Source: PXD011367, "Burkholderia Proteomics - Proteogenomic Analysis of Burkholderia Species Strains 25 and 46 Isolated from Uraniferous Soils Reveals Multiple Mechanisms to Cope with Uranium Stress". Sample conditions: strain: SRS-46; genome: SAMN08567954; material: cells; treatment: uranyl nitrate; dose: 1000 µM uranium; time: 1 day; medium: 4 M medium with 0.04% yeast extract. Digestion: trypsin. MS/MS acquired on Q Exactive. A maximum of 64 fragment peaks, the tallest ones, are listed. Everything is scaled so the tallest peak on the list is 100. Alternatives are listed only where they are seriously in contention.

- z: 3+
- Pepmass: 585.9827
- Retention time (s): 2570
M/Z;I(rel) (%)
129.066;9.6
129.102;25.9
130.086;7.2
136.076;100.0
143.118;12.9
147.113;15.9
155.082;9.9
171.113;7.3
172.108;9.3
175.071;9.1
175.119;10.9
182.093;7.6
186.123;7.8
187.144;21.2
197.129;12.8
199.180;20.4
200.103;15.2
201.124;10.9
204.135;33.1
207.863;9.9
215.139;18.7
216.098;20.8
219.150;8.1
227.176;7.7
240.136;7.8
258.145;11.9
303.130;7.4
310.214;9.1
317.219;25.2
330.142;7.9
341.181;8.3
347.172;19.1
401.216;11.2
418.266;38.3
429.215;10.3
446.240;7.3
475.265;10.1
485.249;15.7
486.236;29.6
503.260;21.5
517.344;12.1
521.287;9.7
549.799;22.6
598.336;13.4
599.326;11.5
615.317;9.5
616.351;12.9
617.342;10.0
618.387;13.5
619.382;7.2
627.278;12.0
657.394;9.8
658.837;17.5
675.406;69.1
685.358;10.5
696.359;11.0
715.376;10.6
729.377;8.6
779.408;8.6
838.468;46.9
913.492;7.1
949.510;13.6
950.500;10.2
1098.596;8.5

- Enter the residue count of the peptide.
  Peptide length = 17 residues.

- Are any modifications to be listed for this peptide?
  The answer is no.

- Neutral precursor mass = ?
  1754.926 Da, found by subtracting 1.00728 from the m/z and multiplying the difference by 3.

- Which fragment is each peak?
  y1 +K 147.113, y2 +G 204.135, y3 +L 317.219, y4 +T 418.266, y6 +TV 618.387, y7 +G 675.406, y8 +Y 838.468, b2 +QA 200.103, b3 +F 347.172, b4 +V 446.240, b5 +G 503.260, b6 +L 616.351, y1-H2O 129.102, y1-NH3 130.086, y2-H2O 186.123, y4-NH3^2 201.124, y7-H2O 657.394, y9-NH3 949.510, b2-H2O 182.093, b3-NH3 330.142, b4-NH3 429.215, b5-H2O 485.249, b5-NH3 486.236, b6-H2O 598.336, b6-NH3 599.326, a2 172.108, a5 475.265, int(GL-CO) 143.118, int(GL) 171.113, int(SS) 175.071, int(TL-CO) 187.144, int(TL-H2O) 197.129, int(TL) 215.139, int(SQ) 216.098, int(GLS-H2O) 240.136, int(GLS) 258.145, int(SSQ) 303.130, immonium Y 136.076

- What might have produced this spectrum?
  QAFVGLSSQYGTVTLGK
Probability: 0.99

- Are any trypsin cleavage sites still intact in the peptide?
  None were missed.

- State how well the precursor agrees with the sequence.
  Since the calculated m/z is 585.9807, the error works out to +3.4 ppm.